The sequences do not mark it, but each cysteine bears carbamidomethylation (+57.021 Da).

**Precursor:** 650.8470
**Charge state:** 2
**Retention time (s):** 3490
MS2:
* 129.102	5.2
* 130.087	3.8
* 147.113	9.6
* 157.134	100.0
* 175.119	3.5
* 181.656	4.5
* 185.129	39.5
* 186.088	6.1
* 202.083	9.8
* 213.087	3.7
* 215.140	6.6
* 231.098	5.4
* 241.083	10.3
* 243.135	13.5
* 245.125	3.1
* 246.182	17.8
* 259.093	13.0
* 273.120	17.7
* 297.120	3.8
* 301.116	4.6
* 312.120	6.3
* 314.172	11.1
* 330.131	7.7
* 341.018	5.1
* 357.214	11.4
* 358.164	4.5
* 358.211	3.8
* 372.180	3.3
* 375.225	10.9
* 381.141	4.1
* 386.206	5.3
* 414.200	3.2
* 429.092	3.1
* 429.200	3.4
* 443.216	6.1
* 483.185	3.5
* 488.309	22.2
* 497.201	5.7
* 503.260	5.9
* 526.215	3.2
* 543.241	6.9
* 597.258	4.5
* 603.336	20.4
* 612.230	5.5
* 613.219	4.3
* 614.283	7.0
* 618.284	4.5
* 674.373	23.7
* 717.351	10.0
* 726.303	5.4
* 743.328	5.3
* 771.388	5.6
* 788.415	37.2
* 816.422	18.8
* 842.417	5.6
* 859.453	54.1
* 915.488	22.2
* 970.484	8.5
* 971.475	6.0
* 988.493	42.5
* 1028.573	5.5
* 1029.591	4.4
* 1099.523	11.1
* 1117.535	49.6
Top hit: SGGAIVVVDEAQR
Estimated probability: 90%
Other candidates: none in contention
Precursor error: +0.9 ppm; Measured neutral mass: 1299.679 Da; Stretches of unproven order: S1-G3, E10-Q12
Peak assignments: 175.119 -> y1, 202.083 -> b3, 245.125 -> a4, 273.120 -> b4, 358.211 -> a5, 386.206 -> b5, 503.260 -> y4, 618.284 -> y5, 717.351 -> y6, 816.422 -> y7, 915.488 -> y8, 1028.573 -> y9

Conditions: The sample under study is from Mycobacterium tuberculosis H37Rv. Peptides were generated by digestion with trypsin. Spectra from Orbitrap Eclipse.